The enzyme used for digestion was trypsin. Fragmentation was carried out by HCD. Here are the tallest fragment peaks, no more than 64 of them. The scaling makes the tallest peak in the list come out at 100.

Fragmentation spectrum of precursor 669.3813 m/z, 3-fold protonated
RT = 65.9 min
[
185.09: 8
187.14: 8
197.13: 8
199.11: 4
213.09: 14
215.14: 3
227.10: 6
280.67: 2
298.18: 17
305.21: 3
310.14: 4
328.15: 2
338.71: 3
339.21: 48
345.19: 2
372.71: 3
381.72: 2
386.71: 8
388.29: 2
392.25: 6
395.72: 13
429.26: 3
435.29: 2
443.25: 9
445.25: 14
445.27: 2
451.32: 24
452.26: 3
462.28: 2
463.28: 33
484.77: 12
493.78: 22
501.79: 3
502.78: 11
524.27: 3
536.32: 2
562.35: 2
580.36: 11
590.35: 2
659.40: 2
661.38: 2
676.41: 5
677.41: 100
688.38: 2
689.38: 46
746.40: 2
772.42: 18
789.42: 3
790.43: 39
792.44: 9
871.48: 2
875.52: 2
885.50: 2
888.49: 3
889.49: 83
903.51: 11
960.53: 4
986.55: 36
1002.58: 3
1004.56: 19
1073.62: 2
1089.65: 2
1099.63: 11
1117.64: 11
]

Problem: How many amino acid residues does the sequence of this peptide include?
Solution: A total of 13 residues.

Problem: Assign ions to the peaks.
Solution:
| m/z | ion |
|---|---|
| 451.32 | y1 |
| 580.36 | y2 |
| 677.41 | y3 |
| 339.21 | y3++ |
| 792.44 | y4 |
| 889.49 | y5 |
| 445.25 | y5++ |
| 1002.58 | y6 |
| 501.79 | y6++ |
| 392.25 | b1 |
| 463.28 | b2 |
| 689.38 | b4 |
| 790.43 | b5 |
| 903.51 | b6 |
| 1004.56 | b7 |
| 1117.64 | b8 |
| 562.35 | y2-H2O |
| 659.40 | y3-H2O |
| 871.48 | y5-H2O |
| 445.27 | b2-H2O |
| 885.50 | b6-H2O |
| 986.55 | b7-H2O |
| 1099.63 | b8-H2O |
| 435.29 | a2 |
| 661.38 | a4 |
| 875.52 | a6 |
| 1089.65 | a8 |
| 185.09 | int. PD-CO |
| 187.14 | int. TL-CO |
| 197.13 | int. TL-H2O |
| 199.11 | int. PE-CO |
| 213.09 | int. PD |
| 215.14 | int. TL |
| 227.10 | int. PE |
| 310.14 | int. PDP |
| 328.15 | int. PET |
| 305.21 | whole tag |

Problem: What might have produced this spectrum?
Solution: (tmtpro)-SAPETLTLPDPEK(tmtpro) (prob. 0.99)

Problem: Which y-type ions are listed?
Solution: y1, y2, y3, y4, y5 and y6.